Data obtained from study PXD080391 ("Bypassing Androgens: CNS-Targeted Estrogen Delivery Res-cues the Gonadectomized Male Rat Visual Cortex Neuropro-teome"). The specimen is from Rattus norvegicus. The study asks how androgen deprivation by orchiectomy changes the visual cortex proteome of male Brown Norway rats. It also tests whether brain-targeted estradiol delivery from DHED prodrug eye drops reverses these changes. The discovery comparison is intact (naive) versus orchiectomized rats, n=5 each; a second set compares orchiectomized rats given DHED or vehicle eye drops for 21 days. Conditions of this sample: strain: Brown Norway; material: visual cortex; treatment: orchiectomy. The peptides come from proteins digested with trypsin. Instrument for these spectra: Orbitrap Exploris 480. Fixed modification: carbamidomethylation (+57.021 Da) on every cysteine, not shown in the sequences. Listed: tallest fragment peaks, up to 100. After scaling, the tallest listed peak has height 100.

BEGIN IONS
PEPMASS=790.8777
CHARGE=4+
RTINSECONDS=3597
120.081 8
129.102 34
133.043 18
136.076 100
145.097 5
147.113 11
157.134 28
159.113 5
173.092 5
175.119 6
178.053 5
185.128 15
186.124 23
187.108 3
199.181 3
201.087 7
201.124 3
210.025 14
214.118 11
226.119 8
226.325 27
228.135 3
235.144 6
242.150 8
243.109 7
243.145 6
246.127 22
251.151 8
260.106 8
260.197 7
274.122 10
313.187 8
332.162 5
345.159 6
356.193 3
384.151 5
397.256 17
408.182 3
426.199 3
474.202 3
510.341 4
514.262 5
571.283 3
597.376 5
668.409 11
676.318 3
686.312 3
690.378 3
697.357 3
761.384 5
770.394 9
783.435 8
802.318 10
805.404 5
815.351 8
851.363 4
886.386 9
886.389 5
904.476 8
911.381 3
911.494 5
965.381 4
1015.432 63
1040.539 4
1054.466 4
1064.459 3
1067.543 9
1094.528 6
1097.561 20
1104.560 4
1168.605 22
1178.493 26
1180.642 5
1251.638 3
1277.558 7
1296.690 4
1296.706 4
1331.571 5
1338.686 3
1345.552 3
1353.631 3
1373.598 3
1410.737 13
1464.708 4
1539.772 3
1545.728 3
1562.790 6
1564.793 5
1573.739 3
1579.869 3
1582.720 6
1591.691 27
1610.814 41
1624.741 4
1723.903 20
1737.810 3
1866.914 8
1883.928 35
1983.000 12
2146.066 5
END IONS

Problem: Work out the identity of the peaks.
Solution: 129.10 is y1-H2O | 133.04 is imm. C(cam) | 136.08 is imm. Y | 147.11 is y1 | 157.13 is internal IA-CO | 173.09 is internal EA-CO | 185.13 is internal IA | 186.12 is a2 | 201.09 is internal EA | 201.12 is internal SI | 214.12 is b2 | 243.15 is internal KN | 246.13 is internal CI-CO | 251.15 is internal IH | 260.11 is internal VC | 260.20 is y2 | 274.12 is internal CI | 345.16 is internal CIA | 397.26 is y3 | 408.18 is b7^2 | 474.20 is internal CIAE | 510.34 is y4 | 571.28 is b5 | 597.38 is y5 | 668.41 is y6 | 686.31 is b6 | 697.36 is y13-NH3^2 | 761.38 is y14-H2O^2 | 770.39 is y14^2 | 783.44 is y7 | 815.35 is b7 | 886.39 is b8 | 911.49 is y8 | 1015.43 is b9 | 1040.54 is y9 | 1097.56 is y10 | 1168.61 is y11 | 1178.49 is b10 | 1277.56 is b11 | 1296.69 is y12 | 1410.74 is y13 | 1539.77 is y14 | 1610.81 is y15 | 1723.90 is y16 | 1866.91 is y17-NH3 | 1883.93 is y17 | 1983.00 is y18 | 2146.07 is y19

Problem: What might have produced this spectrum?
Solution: NVDKNDEAEYVCIAENKAGEQDASIHLK, firm, 99%